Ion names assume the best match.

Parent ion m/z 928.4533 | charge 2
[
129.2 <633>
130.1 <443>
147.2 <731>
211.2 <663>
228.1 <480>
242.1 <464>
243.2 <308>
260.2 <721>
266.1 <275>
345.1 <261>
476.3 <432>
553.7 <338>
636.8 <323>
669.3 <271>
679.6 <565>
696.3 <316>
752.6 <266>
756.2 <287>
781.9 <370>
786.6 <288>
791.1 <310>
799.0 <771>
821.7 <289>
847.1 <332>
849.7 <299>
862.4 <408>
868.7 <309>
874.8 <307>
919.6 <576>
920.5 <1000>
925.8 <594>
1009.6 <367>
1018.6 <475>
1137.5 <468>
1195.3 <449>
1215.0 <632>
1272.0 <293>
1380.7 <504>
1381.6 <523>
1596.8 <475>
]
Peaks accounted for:
147.2	y1 +K
260.2	y2 +I
476.3	y4 +SE
228.1	b2 +AR
862.4	b7
1009.6	b8 +F
1137.5	b9 +Q
1380.7	b12 +GAD
1596.8	b14 +SE
799.0	b14^2+
129.2	y1-H2O
242.1	y2-H2O
211.2	b2-NH3
919.6	p-H2O^2+
1381.6	b12 13C
ID: ARPFFNEFQGADSEIK (highly likely, 90%)
PTMs: none
Monoisotopic mass: 1854.8901 Da
Precursor error: +1.1 ppm
Explained intensity: 46%
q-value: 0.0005
Organism: Mus musculus
Measured neutral mass: 1854.892 Da
Residues whose order the peaks leave open: A1-R2, P3-E7, G10-D12, S13-E14

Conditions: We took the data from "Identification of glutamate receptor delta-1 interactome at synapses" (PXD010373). Sample: Mus musculus. Cleavage enzyme: trypsin. Mass spectrometer: Orbitrap Fusion Lumos. Fragmentation method: HCD. Fragment tolerance: 0.5 m/z.